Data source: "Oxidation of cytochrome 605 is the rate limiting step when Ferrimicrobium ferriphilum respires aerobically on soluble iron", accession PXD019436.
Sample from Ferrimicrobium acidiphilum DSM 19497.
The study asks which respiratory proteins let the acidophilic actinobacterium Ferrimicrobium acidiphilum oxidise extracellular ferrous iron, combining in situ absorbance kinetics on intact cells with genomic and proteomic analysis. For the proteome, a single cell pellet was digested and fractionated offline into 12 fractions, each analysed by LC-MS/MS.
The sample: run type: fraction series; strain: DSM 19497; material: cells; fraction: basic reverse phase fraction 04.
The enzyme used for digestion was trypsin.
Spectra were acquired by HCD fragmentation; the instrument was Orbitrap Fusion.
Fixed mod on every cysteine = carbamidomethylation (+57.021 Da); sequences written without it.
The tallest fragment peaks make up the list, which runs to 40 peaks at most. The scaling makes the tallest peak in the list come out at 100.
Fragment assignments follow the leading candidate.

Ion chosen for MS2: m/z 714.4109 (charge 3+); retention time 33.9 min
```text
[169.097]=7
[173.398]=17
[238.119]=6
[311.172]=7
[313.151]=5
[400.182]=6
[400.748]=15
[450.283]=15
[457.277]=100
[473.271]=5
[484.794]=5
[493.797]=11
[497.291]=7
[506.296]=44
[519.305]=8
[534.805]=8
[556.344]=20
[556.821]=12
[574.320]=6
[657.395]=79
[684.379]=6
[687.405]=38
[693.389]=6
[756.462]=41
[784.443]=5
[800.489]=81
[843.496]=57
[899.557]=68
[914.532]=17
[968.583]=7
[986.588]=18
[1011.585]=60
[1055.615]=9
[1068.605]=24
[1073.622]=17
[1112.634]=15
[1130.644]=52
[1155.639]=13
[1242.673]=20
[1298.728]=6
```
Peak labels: y4 = 457.277, y5 +V = 556.344, y6 +T = 657.395, y7 +V = 756.462, y8 +S = 843.496, y9 +A = 914.532, y10 +P = 1011.585, y10++ = 506.296, y11 +G = 1068.605, y11++ = 534.805, y12 +S = 1155.639, y13 +S = 1242.673, b5 = 473.271, b6 +T = 574.320, b7 +L = 687.405, b8 +L = 800.489, b8++ = 400.748, b9 +V = 899.557, b9++ = 450.283, b10 +S = 986.588, b10++ = 493.797, b11 +S = 1073.622, b12 +G = 1130.644, b14 +PA = 1298.728, b15++ +S = 693.389, y10-H2O++ = 497.291, b2-NH3 = 169.097, b10-H2O = 968.583, b10-H2O++ = 484.794, b11-H2O = 1055.615, b12-H2O = 1112.634, b12-H2O++ = 556.821, b15-H2O++ = 684.379, internal VPN = 311.172, internal SGPA = 313.151
Top candidate: KGSTVTLLVSSGPASVTVPNVK (high, 99%)
Modified residues: none | Theoretical neutral mass: 2140.2103 Da | Mass error: +0.3 ppm | Share of listed intensity explained: 95% | Backbone bonds with an ion: 14 of 21 | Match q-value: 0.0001 | Taxon: Ferrimicrobium acidiphilum | Neutral mass: 2140.211 Da | Order not shown by the fragments: K1-V5, P19-K22